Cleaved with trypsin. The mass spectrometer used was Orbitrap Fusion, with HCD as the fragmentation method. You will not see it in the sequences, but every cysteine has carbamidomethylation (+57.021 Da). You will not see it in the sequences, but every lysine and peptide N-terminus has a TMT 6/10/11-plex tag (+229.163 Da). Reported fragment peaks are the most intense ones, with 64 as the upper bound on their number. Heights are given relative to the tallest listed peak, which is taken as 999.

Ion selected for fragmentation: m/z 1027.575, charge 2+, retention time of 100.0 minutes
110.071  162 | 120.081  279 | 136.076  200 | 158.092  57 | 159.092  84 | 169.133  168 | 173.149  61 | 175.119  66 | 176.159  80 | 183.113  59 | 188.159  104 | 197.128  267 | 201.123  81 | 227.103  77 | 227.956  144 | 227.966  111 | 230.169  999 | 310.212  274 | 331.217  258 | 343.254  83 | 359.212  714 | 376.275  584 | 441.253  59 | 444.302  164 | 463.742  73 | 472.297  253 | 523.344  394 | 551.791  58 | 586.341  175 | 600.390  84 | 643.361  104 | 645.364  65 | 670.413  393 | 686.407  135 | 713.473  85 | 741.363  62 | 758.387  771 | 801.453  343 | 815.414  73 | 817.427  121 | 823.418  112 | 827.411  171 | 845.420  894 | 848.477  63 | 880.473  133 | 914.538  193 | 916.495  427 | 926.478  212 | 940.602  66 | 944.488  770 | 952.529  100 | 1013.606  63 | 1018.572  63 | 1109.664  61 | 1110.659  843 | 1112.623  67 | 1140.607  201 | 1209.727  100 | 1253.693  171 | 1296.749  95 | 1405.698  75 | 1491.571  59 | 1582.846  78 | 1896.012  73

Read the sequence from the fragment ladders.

Precursor (2+) at m/z 1027.575: neutral mass 2053.135 Da.

y-ion ladder, read starting at the C-terminus, from H2O plus a proton (19.018):
y1 376.275: +357.257 = K(+229.16)
y2 523.344: +147.069 = F
y3 670.413: +147.069 = F
y4 801.453: +131.040 = M
y5 914.538: +113.085 = L/I
y6 1013.606: +99.068 = V
y7 1110.659: +97.053 = P
y8 1209.727: +99.068 = V
y9 1296.749: +87.022 = S
y(n) 1582.846: +286.097 = a gap (residues unknown)
Step from the last y ion to MH+: 471.30 = perhaps E + L/I, after taking off the terminal +229.16 (order unknown)

Reading the b ions from the N-terminus, with a proton (1.007) as the start:
b1 359.212: +358.205 = E with the terminal +229.16
b2 472.297: +113.085 = L/I
b3 586.341: +114.044 = N
b4 643.361: +57.020 = G
b5 758.387: +115.026 = D
b6 845.420: +87.033 = S
b7 944.488: +99.068 = V
b9 1140.607: +196.119 = perhaps P + V (order unknown)
b10 1253.693: +113.086 = L/I

Match: EINGDSVPVLMFFK, calculated mass 2053.132 Da. Note that the steps do not separate L from I.

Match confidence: very high, 99%
Peak labels:
120.081 F immonium
169.133 VP-CO internal
197.128 VP internal
230.169 intact tag
310.212 PVL internal
331.217 a1
359.212 b1
376.275 y1
441.253 PVLM internal
444.302 a2
472.297 b2
523.344 y2
586.341 b3
643.361 b4
670.413 y3
741.363 b5-NH3
758.387 b5
801.453 y4
817.427 a6
827.411 b6-H2O
845.420 b6
848.477 y13++
914.538 y5
916.495 a7
926.478 b7-H2O
944.488 b7
1013.606 y6
1018.572 prec-H2O++
1110.659 y7
1140.607 b9
1209.727 y8
1253.693 b10
1296.749 y9
1582.846 y12